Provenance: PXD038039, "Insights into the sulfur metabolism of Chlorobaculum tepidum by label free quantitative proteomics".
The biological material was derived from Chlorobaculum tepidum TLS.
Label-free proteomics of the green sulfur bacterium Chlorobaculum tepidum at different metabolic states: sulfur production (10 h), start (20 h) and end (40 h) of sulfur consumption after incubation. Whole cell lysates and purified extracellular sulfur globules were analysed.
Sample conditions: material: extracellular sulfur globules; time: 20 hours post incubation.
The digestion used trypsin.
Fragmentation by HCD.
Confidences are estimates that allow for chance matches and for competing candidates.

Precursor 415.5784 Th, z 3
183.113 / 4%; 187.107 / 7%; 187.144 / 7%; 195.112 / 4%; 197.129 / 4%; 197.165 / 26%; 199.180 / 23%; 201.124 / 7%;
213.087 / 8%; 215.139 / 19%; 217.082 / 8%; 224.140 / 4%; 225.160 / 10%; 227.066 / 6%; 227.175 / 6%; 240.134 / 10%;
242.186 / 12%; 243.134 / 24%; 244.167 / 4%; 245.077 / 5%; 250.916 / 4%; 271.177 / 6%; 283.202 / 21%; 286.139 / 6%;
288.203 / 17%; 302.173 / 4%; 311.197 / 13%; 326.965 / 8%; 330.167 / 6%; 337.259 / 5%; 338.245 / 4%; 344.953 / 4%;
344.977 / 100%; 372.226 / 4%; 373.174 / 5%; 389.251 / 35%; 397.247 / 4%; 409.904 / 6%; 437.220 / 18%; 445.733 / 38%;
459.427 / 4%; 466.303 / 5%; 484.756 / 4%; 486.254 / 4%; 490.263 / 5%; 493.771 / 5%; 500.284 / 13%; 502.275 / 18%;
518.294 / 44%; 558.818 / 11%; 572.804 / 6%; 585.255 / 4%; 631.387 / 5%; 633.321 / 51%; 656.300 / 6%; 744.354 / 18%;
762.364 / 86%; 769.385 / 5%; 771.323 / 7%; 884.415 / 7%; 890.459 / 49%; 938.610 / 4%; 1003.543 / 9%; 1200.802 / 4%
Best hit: KLLKEDETLR 99%
Modified residues: none
Mass error: -0.2 ppm
Annotation: y2+ +LR (288.20), y3+ +T (389.25), y4+ +E (518.29), y5+ +D (633.32), y6+ +E (762.36), y7+ +K (890.46), y7++ (445.73), y8+ +L (1003.54), y8++ (502.28), y9++ +L (558.82), b2+ +KL (242.19), y2-NH3+ (271.18), y3-NH3+ (372.23), y4-H2O+ (500.28), y6-H2O+ (744.35), y6-NH3++ (373.17), y7-NH3++ (437.22), b2-NH3+ (225.16), b3-H2O+ (337.26), b3-NH3+ (338.25), prec-NH3+++ (409.90), int TL-CO (187.14), int TL-H2O (197.13), int LL-CO (199.18), int TL (215.14), int ED-CO (217.08), int ED-H2O (227.07), int LL (227.18), int ED (245.08), int LKED (486.25)